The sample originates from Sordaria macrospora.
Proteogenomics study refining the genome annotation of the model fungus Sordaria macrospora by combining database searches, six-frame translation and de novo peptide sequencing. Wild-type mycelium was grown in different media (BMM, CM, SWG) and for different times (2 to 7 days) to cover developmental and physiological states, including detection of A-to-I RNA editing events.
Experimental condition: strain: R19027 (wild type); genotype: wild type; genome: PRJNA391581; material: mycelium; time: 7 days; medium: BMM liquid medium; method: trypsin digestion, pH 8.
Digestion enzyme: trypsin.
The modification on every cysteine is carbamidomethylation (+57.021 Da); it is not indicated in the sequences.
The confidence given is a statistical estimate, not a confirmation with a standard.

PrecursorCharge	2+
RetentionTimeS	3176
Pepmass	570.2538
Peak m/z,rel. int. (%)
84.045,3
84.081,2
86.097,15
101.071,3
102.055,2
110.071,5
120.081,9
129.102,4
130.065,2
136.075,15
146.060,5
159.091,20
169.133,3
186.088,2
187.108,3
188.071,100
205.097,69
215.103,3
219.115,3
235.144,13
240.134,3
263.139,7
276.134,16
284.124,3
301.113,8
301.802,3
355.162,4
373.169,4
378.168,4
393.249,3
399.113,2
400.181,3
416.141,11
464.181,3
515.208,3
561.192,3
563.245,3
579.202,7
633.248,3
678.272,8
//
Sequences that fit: {"VYDGQDVSAW": "99%"}
Mods: none; Calculated monoisotopic mass: 1138.4931 Da; Error: -0.0 ppm; Bonds covered: 6 of 9; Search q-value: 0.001; Protein match: Proteasome subunit alpha type (SMACR_06621, A0A8S8ZIE7); Neutral mass: 1138.493 Da; Peptide ends: one end was not made by the enzyme; Stretches of unproven order: V1-Y2, G4-Q5, V7-S8
Marked peaks: imm. Q-NH3 at 84.045, imm. Q at 101.071, imm. Y at 136.075, imm. W at 159.091, internal-GQ at 186.088, internal-VS at 187.108, y1 at 205.097, internal-DV at 215.103, a2 at 235.144, b2 at 263.139, y2 at 276.134, internal-DGQ at 301.113, internal-DVSA at 373.169, b3 at 378.168, internal-GQDV at 400.181, internal-DGQD at 416.141, internal-YDGQ at 464.181, b5 at 563.245, b6 at 678.272